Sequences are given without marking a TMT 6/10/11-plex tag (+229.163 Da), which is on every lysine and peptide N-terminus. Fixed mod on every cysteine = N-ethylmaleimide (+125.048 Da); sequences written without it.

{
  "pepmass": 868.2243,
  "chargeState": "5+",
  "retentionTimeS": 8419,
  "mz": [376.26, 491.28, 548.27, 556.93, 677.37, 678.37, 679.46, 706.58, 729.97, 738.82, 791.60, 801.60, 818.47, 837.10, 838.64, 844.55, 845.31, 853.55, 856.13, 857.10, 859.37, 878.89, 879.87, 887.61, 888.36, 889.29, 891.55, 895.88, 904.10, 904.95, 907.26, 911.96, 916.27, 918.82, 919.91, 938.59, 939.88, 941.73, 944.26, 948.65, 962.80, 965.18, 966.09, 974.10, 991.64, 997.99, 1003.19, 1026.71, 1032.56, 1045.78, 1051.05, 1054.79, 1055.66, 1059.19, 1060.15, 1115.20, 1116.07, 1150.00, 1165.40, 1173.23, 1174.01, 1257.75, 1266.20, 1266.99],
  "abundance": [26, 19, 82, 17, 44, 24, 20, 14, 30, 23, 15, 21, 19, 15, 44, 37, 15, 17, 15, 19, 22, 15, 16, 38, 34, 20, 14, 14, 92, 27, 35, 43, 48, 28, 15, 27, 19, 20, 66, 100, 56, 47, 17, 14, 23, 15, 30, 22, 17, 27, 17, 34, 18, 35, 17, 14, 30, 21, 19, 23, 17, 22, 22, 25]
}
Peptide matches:
1. QAIDDDCNQTGQMTAGLLDWPQGTFASQVTLEGDK: 90%
Formula: C180[13C]8H292N46[15N]2O65S2
Calculated monoisotopic mass: 4336.0670 Da
Mass error: +4.2 ppm
Share of listed intensity explained: 26%
Bond coverage: 11 of 34
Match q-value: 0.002
Residues the ladder does not order: Q1-D6, C7-L17, P21-Q22, G23-V29, T30-L31
Labelled peaks:
376.26,y1
491.28,y2
548.27,y3
677.37,y4
678.37,y4 13C
791.60,y13^2+
887.61,b6
891.55,y6
904.10,y15^2+
1054.79,y17^2+
1059.19,b17^2+
1173.23,b19^2+
1266.20,b20^2+

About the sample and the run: organism=Mus musculus. Protease used: trypsin. Acquisition details: instrument LTQ Orbitrap Velos, fragmentation CID. Fragment tolerance: 0.5 m/z.